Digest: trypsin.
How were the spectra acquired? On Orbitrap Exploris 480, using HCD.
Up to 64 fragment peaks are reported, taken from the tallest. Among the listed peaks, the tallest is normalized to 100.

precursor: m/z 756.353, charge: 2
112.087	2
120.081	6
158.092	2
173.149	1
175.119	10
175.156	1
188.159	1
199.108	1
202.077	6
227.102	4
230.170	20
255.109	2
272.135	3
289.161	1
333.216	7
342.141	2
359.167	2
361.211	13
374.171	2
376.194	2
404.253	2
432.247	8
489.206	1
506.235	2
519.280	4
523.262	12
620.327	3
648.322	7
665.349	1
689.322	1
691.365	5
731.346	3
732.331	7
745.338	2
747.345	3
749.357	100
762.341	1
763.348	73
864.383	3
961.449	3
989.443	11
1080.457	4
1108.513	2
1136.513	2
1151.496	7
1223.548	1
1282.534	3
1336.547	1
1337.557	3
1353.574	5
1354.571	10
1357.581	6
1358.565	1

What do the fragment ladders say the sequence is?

Converting the precursor at m/z 756.353 (2+) to neutral mass gives 1510.691 Da.

For the y series, read from the C-terminus and start from water plus a proton (19.018):
y1 175.119: +156.101 = R
y2 289.161: +114.042 = N
y3 376.194: +87.033 = S
y4 523.262: +147.068 = F
y6 749.357: +226.095 = possibly E + P (order not shown)
y7 864.383: +115.026 = D
y9 1080.457: +216.074 = possibly D + T, or E + S (order not shown)
y10 1151.496: +71.039 = A
End of the y ladder to MH+: 360.20 = M with the terminal +229.16

b ladder, read from the N-terminal end, beginning with a proton (1.007):
b1 361.211: +360.204 = M with the terminal +229.16
b2 432.247: +71.036 = A
b3 519.280: +87.033 = S
b4 648.322: +129.042 = E
b5 763.348: +115.026 = D
b7 989.443: +226.095 = possibly E + P (order not shown)
b8 1136.513: +147.070 = F
b9 1223.548: +87.035 = S
What is left from the last b ion to MH+ less water: 270.14 = possibly N + R (order not shown)

That gives [TMT6plex]-MASED[gap 226.095]FSNR; these steps do not settle the rest.

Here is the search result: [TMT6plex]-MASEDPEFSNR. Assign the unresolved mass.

The gap of 226.095 is PE, calculated 226.095.
The peptide's calculated mass is 1510.692 Da.

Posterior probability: 0.99
Peak annotations: imm. R-NH3 at 112.087, imm. F at 120.081, y1-NH3+ at 158.092, y1+ at 175.119, int(PE-CO) at 199.108, int(PE) at 227.102, tag ion at 230.170, y2-NH3+ at 272.135, y2+ at 289.161, a1+ at 333.216, y3-NH3+ at 359.167, b1+ at 361.211, int(PEF) at 374.171, y3+ at 376.194, a2+ at 404.253, b2+ at 432.247, y4-NH3+ at 506.235, b3+ at 519.280, y4+ at 523.262, a4+ at 620.327, b4+ at 648.322, y6-H2O+ at 731.346, y6-NH3+ at 732.331, b5-H2O+ at 745.338, parent-H2O++ at 747.345, y6+ at 749.357, b5+ at 763.348, y7+ at 864.383, a7+ at 961.449, b7+ at 989.443, y9+ at 1080.457, a8+ at 1108.513, b8+ at 1136.513, y10+ at 1151.496, b9+ at 1223.548